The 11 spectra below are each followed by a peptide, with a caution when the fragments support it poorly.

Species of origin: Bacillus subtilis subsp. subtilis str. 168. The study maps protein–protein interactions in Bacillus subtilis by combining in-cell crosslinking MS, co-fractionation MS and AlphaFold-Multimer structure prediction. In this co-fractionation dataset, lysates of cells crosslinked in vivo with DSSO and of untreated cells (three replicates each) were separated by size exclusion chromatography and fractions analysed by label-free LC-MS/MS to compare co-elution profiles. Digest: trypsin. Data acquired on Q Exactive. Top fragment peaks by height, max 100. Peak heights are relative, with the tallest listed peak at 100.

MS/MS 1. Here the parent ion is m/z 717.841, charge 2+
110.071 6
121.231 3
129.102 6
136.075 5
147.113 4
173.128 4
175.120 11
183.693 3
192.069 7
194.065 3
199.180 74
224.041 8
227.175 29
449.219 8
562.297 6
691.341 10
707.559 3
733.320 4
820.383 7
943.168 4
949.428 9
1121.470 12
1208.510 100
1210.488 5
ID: ILSGDEEEIE(me)MR, probability 85%
Molecular formula: C59H99N15O24S
Monoisotopic mass: 1433.6708 Da
Measured neutral mass: 1433.667 Da
Stretches of unproven order: G4-D5, E10-M11
Interpreted peaks: 175.120 -> y1 | 449.219 -> y3 | 562.297 -> y4 | 691.341 -> y5 | 820.383 -> y6 | 949.428 -> y7 | 1121.470 -> y9 | 1208.510 -> y10 | 227.175 -> b2 | 199.180 -> a2

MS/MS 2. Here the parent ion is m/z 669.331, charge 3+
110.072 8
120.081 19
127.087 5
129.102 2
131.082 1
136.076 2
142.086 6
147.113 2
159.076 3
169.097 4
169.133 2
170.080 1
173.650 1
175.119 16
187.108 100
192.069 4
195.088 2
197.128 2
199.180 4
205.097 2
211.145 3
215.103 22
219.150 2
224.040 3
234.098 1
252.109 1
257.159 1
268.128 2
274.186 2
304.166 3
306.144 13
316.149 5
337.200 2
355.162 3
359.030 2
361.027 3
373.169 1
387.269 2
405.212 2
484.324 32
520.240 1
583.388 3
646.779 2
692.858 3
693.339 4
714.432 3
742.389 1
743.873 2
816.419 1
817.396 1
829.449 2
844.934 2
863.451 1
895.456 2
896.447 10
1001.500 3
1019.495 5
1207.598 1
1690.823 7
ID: DVTGFVLGGHGDDMVPLVR with a sodium ion in place of a proton (+21.982 Da) (unlocalised), probability 90%
Measured neutral mass: 2004.971 Da
Interpreted peaks: 175.119 -> y1 | 274.186 -> y2 | 387.269 -> y3 | 484.324 -> y4 | 583.388 -> y5 | 714.432 -> y6 | 829.449 -> y7 | 743.873 -> y14++ | 817.396 -> y15++ | 1690.823 -> y16 | 896.447 -> y17++ | 215.103 -> b2 | 316.149 -> b3 | 373.169 -> b4 | 520.240 -> b5 | 646.779 -> b13++ | 257.159 -> y2-NH3 | 355.162 -> b4-H2O | 187.108 -> a2 | 131.082 -> int(TG-CO) | 159.076 -> int(TG) | 169.133 -> int(VP-CO) | 195.088 -> int(GH) | 197.128 -> int(VP) | 205.097 -> int(GF) | 211.145 -> int(PL) | 252.109 -> int(GGH) | 304.166 -> int(GFV) | 306.144 -> int(TGF) | 405.212 -> int(VTGF) | 110.072 -> imm(H) | 120.081 -> imm(F)

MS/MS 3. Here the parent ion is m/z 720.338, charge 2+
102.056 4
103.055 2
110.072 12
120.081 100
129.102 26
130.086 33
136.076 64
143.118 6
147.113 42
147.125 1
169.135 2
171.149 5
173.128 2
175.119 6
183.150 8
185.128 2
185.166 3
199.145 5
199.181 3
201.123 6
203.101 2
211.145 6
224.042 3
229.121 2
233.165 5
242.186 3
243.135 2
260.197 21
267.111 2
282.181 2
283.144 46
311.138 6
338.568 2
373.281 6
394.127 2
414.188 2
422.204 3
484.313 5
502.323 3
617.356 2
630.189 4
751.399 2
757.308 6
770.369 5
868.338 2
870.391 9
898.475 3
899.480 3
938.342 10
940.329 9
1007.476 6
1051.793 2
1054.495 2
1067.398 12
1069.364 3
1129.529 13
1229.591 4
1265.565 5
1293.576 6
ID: FYDDLFDELLK and a sodium ion in place of a proton (+21.982 Da), position not fixed by the fragments, probability 90%
Measured neutral mass: 1438.661 Da
Interpreted peaks: 147.113 -> y1 | 260.197 -> y2 | 373.281 -> y3 | 502.323 -> y4 | 899.480 -> y7 | 1129.529 -> y9 | 311.138 -> b2 | 1067.398 -> b8 | 1293.576 -> b10 | 129.102 -> y1-H2O | 130.086 -> y1-NH3 | 242.186 -> y2-H2O | 484.313 -> y4-H2O | 283.144 -> a2 | 1265.565 -> a10 | 243.135 -> int(EL) | 394.127 -> int(YDD) | 102.056 -> imm(E) | 120.081 -> imm(F) | 136.076 -> imm(Y)

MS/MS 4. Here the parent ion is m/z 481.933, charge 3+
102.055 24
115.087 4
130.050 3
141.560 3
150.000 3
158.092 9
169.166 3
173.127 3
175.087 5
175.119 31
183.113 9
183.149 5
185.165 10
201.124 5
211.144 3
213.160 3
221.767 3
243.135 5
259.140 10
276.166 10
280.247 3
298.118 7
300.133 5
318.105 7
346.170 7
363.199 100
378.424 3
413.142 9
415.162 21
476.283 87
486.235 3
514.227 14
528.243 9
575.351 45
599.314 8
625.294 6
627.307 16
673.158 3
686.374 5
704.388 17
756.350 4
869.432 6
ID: IPW(ox)DVLEVISTR, probability 70%
Measured neutral mass: 1442.777 Da
Interpreted peaks: 175.119 -> y1 | 276.166 -> y2 | 363.199 -> y3 | 476.283 -> y4 | 575.351 -> y5 | 704.388 -> y6 | 211.144 -> b2 | 528.243 -> b4 | 627.307 -> b5 | 869.432 -> b7 | 158.092 -> y1-NH3 | 259.140 -> y2-NH3 | 346.170 -> y3-NH3 | 686.374 -> y6-H2O | 183.149 -> a2 | 599.314 -> a5 | 173.127 -> int(IS-CO) | 183.113 -> int(IS-H2O) | 185.165 -> int(VL-CO) | 201.124 -> int(IS) | 213.160 -> int(VL) | 243.135 -> int(LE) | 300.133 -> int(PW(ox)) | 318.105 -> int(W(ox)D) | 415.162 -> int(PW(ox)D) | 514.227 -> int(PW(ox)DV) | 756.350 -> int(PW(ox)DVLE) | 102.055 -> imm(E)

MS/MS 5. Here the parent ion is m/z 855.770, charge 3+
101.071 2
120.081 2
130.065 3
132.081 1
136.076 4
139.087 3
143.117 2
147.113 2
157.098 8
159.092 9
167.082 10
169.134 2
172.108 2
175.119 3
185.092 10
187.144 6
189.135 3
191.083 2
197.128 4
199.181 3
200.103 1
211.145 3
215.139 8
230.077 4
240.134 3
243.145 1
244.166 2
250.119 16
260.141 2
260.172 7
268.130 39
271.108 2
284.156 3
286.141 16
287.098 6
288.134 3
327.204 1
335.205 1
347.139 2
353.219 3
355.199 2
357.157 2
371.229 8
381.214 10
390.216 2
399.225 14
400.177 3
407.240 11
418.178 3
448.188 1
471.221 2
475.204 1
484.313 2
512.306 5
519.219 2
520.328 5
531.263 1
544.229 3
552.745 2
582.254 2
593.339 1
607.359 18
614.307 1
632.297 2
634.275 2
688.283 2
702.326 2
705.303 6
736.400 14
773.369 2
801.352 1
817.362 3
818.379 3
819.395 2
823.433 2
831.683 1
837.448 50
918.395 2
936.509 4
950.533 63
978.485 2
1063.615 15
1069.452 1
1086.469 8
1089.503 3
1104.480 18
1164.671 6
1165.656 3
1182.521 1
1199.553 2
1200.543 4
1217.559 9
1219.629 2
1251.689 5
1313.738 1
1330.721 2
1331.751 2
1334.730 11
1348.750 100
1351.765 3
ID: WTSMQAIDNGIPSTIITESLFAR(me), probability 90%
Molecular formula: C114H181N29O36S
Monoisotopic mass: 2564.2945 Da
Measured neutral mass: 2564.288 Da
Stretches of unproven order: W1-T2, S3-A6, D8-G10
Interpreted peaks: 189.135 -> y1 | 260.172 -> y2 | 407.240 -> y3 | 520.328 -> y4 | 607.359 -> y5 | 736.400 -> y6 | 837.448 -> y7 | 950.533 -> y8 | 1063.615 -> y9 | 1164.671 -> y10 | 1251.689 -> y11 | 1348.750 -> y12 | 288.134 -> b2 | 705.303 -> b6 | 818.379 -> b7 | 1104.480 -> b10 | 1217.559 -> b11 | 172.108 -> y1-NH3 | 243.145 -> y2-NH3 | 390.216 -> y3-NH3 | 357.157 -> b3-H2O | 688.283 -> b6-NH3 | 801.352 -> b7-NH3 | 1086.469 -> b10-H2O | 1199.553 -> b11-H2O | 1200.543 -> b11-NH3 | 260.141 -> a2 | 157.098 -> int(PS-CO) | 167.082 -> int(PS-H2O) | 185.092 -> int(PS) | 187.144 -> int(TI-CO) | 197.128 -> int(TI-H2O) | 200.103 -> int(QA) | 211.145 -> int(IP) | 215.139 -> int(TI) | 230.077 -> int(DN) | 268.130 -> int(PST-H2O) | 286.141 -> int(PST) | 287.098 -> int(DNG) | 347.139 -> int(SMQ) | 355.199 -> int(GIPS) | 399.225 -> int(IPST) | 418.178 -> int(SMQA) | 448.188 -> int(TSMQ) | 512.306 -> int(PSTII) | 101.071 -> imm(Q) | 120.081 -> imm(F) | 159.092 -> imm(W)

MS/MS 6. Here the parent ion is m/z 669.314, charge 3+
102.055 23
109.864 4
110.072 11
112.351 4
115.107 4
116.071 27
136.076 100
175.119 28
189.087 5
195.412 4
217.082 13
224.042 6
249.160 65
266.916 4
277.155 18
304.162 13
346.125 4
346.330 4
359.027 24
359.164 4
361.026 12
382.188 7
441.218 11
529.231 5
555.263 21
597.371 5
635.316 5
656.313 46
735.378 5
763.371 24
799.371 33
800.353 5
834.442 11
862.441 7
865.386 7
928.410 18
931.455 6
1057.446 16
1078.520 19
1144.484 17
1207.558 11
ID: YISRDQVSEEE(me)TNHER, probability 90%
Molecular formula: C82H128N26O33
Monoisotopic mass: 2004.9137 Da
Measured neutral mass: 2004.920 Da
Stretches of unproven order: Y1-I2, S3-D5
Interpreted peaks: 175.119 -> y1 | 304.162 -> y2 | 441.218 -> y3 | 555.263 -> y4 | 656.313 -> y5 | 799.371 -> y6 | 928.410 -> y7 | 1057.446 -> y8 | 529.231 -> y8++ | 1144.484 -> y9 | 865.386 -> y14++ | 277.155 -> b2 | 635.316 -> b5 | 763.371 -> b6 | 382.188 -> b6++ | 862.441 -> b7 | 1078.520 -> b9 | 1207.558 -> b10 | 931.455 -> b8-H2O | 249.160 -> a2 | 735.378 -> a6 | 834.442 -> a7 | 189.087 -> int(SE-CO) | 217.082 -> int(SE) | 346.125 -> int(SEE) | 359.164 -> int(SRD) | 102.055 -> imm(E) | 110.072 -> imm(H) | 136.076 -> imm(Y)

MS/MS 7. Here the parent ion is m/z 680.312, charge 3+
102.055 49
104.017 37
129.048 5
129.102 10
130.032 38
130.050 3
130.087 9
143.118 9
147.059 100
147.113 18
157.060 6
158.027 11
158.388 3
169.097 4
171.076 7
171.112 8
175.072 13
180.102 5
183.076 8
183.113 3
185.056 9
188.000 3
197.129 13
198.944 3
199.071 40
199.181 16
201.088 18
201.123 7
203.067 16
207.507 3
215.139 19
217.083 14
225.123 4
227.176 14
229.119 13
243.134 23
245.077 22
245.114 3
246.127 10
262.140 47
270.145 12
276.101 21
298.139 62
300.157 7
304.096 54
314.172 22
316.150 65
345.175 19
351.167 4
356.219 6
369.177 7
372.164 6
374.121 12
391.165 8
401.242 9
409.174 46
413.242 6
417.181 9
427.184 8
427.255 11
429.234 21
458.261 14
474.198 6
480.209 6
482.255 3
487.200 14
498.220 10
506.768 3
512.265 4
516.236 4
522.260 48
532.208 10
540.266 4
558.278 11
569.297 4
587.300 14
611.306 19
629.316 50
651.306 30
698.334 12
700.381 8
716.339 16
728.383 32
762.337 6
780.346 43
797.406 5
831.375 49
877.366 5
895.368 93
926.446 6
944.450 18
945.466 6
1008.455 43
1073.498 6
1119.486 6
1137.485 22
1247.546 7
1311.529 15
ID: N[+0.9840]SLIEAVC[+71.0371]ELDEELM[+15.9949]DK, probability 90%
Measured neutral mass: 2037.914 Da
Interpreted peaks: 147.113 -> y1 | 262.140 -> y2 | 409.174 -> y3 | 522.260 -> y4 | 651.306 -> y5 | 780.346 -> y6 | 895.368 -> y7 | 1008.455 -> y8 | 203.067 -> b2 | 316.150 -> b3 | 429.234 -> b4 | 558.278 -> b5 | 629.316 -> b6 | 728.383 -> b7 | 129.102 -> y1-H2O | 130.087 -> y1-NH3 | 245.114 -> y2-NH3 | 345.175 -> y3-CH4SO | 391.165 -> y3-H2O | 458.261 -> y4-CH4SO | 587.300 -> y5-CH4SO | 762.337 -> y6-H2O | 831.375 -> y7-CH4SO | 877.366 -> y7-H2O | 1073.498 -> y9-CH4SO | 1119.486 -> y9-H2O | 1247.546 -> y10-CH4SO | 185.056 -> b2-H2O | 298.139 -> b3-H2O | 540.266 -> b5-H2O | 611.306 -> b6-H2O | 175.072 -> a2 | 401.242 -> a4 | 143.118 -> int(AV-CO) | 171.112 -> int(AV) | 183.076 -> int(EA-H2O) | 183.113 -> int(SL-H2O) | 199.181 -> int(LI-CO) | 201.088 -> int(EA) | 201.123 -> int(SL) | 215.139 -> int(IE-CO) | 217.083 -> int(DE-CO) | 225.123 -> int(IE-H2O) | 227.176 -> int(LI) | 229.119 -> int(LD) | 243.134 -> int(IE) | 245.077 -> int(DE) | 276.101 -> int(C[+71.0371]E-CO) | 300.157 -> int(EAV) | 304.096 -> int(C[+71.0371]E) | 314.172 -> int(IEA) | 356.219 -> int(LIE) | 374.121 -> int(DEE) | 413.242 -> int(IEAV) | 417.181 -> int(C[+71.0371]EL) | 427.255 -> int(LIEA) | 474.198 -> int(EAVC[+71.0371]) | 487.200 -> int(ELDE) | 532.208 -> int(C[+71.0371]ELD) | 102.055 -> imm(E)

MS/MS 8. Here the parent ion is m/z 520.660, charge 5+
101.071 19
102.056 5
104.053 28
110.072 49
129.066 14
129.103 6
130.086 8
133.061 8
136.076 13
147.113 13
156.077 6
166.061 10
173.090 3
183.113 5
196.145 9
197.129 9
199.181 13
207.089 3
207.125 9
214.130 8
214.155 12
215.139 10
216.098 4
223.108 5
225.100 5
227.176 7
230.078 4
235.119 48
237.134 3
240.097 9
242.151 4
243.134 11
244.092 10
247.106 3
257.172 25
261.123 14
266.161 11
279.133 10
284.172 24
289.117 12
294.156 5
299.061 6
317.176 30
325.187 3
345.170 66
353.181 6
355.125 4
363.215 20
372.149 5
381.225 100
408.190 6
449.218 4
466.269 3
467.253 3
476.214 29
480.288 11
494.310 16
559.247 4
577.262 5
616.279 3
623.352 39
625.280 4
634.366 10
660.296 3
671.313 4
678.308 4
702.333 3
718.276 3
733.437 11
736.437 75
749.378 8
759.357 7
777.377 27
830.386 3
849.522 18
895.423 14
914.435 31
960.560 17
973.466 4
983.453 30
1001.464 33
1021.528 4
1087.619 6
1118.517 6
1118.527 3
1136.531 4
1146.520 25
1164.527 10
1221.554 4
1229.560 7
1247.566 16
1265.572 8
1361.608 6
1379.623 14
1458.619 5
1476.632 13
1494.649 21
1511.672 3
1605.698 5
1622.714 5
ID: no confident match
Measured neutral mass: 2598.264 Da

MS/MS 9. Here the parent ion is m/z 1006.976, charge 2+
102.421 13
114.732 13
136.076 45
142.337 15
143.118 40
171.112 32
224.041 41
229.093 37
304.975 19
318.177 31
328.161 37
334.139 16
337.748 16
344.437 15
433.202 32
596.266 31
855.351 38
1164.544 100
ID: GILGYSEEPLVSGDYN(deam)GNK, probability 90%
Molecular formula: C88H133N21O33
Monoisotopic mass: 2011.9375 Da
Measured neutral mass: 2011.937 Da
Stretches of unproven order: G1-I2, L3-E8, P9-V11, S12-D14, G17-K19
Interpreted peaks: 318.177 -> y3 | 433.202 -> y4 | 596.266 -> y5 | 855.351 -> y8 | 1164.544 -> y11 | 171.112 -> b2 | 143.118 -> a2 | 136.076 -> imm(Y)

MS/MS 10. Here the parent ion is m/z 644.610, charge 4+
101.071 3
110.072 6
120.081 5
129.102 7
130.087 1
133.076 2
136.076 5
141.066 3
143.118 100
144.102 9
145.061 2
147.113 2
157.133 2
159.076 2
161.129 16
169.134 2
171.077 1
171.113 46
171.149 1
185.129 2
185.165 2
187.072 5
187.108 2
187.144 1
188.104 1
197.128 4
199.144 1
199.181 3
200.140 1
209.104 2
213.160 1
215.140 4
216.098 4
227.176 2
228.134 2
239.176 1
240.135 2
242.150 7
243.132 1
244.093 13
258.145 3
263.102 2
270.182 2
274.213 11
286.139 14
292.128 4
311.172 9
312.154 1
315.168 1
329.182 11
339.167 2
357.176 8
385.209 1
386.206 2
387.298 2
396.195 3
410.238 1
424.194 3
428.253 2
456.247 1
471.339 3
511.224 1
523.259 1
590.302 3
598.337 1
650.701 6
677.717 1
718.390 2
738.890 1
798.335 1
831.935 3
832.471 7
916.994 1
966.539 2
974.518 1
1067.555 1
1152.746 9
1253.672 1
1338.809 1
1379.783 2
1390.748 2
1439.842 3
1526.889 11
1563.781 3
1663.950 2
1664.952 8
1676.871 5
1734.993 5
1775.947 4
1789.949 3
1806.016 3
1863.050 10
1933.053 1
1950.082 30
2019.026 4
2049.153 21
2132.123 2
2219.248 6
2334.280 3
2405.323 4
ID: GLADGLVSGAAHSTADTVRPALQIIK(me), probability 75%
Measured neutral mass: 2574.411 Da
Interpreted peaks: 161.129 -> y1 | 274.213 -> y2 | 387.298 -> y3 | 1152.746 -> y10 | 1338.809 -> y12 | 1439.842 -> y13 | 1526.889 -> y14 | 1663.950 -> y15 | 832.471 -> y15++ | 1734.993 -> y16 | 1806.016 -> y17 | 1863.050 -> y18 | 1950.082 -> y19 | 650.701 -> y19+++ | 2049.153 -> y20 | 2219.248 -> y22 | 2334.280 -> y23 | 2405.323 -> y24 | 171.113 -> b2 | 242.150 -> b3 | 357.176 -> b4 | 144.102 -> y1-NH3 | 1933.053 -> y19-NH3 | 966.539 -> y19-H2O++ | 339.167 -> b4-H2O | 143.118 -> a2 | 329.182 -> a4 | 145.061 -> int(SG) | 157.133 -> int(LA-CO) | 159.076 -> int(AD-CO) | 185.129 -> int(LA) | 185.165 -> int(LV-CO) | 187.072 -> int(AD) | 187.108 -> int(VS) | 199.181 -> int(II-CO) | 209.104 -> int(AH) | 213.160 -> int(LV) | 216.098 -> int(SGA) | 227.176 -> int(II) | 244.093 -> int(ADG) | 270.182 -> int(GLV) | 286.139 -> int(DGL) | 315.168 -> int(VSGA) | 385.209 -> int(DGLV) | 410.238 -> int(PALQ) | 101.071 -> imm(Q) | 110.072 -> imm(H)

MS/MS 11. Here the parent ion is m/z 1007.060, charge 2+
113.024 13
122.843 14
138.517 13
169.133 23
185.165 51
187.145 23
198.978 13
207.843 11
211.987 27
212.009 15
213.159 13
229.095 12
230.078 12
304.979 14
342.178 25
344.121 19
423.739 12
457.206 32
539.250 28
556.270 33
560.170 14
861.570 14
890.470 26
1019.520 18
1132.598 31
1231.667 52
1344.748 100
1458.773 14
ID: unknown
Measured neutral mass: 2012.105 Da